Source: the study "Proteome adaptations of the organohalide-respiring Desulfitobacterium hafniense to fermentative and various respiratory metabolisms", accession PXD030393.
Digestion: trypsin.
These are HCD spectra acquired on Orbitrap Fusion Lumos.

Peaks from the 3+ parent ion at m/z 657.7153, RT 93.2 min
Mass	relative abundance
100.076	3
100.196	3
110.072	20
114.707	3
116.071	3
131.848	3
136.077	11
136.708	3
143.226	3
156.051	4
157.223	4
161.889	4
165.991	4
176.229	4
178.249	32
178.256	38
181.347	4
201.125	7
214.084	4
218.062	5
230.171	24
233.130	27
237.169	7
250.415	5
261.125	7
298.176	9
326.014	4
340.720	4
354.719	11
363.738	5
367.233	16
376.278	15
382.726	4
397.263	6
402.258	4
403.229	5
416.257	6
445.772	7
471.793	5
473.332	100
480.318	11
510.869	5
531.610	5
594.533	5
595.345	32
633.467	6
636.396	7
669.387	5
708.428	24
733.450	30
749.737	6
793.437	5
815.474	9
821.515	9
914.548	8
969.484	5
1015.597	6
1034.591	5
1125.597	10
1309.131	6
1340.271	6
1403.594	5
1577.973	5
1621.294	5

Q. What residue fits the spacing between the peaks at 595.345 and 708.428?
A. The residue matching the gap of 113.083 is leucine or isoleucine (L/I), residue mass 113.084.

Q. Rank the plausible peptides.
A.
1) [TMT6plex]-HIDLISC[Carbamidomethyl]GLPYPK[TMT6plex]: 0.99

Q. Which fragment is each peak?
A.
y2 473.332
b3 595.345
y4 733.450
int PY-CO 233.130
b4 708.428
tag ion 230.171
H immonium 110.072
b1 367.233
y1 376.278
Y immonium 136.077
b2 480.318
b4(2+) 354.719
b8 1125.597
b5 821.515
b3(2+) 298.176
int IS 201.125
y3 636.396
b6-H2O(2+) 445.772
int PY 261.125
y2(2+) 237.169
int C[Carbamidomethyl]G 218.062
b5-H2O(2+) 402.258